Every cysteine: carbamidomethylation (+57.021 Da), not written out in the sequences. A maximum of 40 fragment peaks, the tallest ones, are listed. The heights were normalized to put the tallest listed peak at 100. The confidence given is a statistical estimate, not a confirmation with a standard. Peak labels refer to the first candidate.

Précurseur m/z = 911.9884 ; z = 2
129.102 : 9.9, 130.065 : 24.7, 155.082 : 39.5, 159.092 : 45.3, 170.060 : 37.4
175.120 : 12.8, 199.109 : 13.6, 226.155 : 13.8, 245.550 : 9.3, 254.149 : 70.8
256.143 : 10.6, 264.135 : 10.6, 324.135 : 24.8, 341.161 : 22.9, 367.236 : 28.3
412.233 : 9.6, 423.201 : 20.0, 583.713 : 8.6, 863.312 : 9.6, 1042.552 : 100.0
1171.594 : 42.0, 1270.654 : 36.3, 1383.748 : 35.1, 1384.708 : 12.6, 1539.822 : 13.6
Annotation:
175.120,y1 +R
1042.552,y9
1171.594,y10 +E
1270.654,y11 +V
1383.748,y12 +L
341.161,b3 +WPG
256.143,a2
155.082,int PG
254.149,int PGV
367.236,int PGVL
159.092,imm(W)
Candidates:
1) WPGVLVEPELSQEALR (high)
Mods: none
Formula: C83H131N21O25
Precursor mass error: -0.1 ppm
Matched intensity: 67%
Cleavages seen: 6 of 15
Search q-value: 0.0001
Source protein: Stress-induced protein (H16_A0952, Q0KD24)
Species: Cupriavidus necator
Stretches of unproven order: W1-G3, P8-L15

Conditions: Taxonomy: Cupriavidus necator H16. The digestion used trypsin. Instrument: Q Exactive HF. Fragment m/z values are singly charged equivalents where a charge could be assigned, and as recorded otherwise.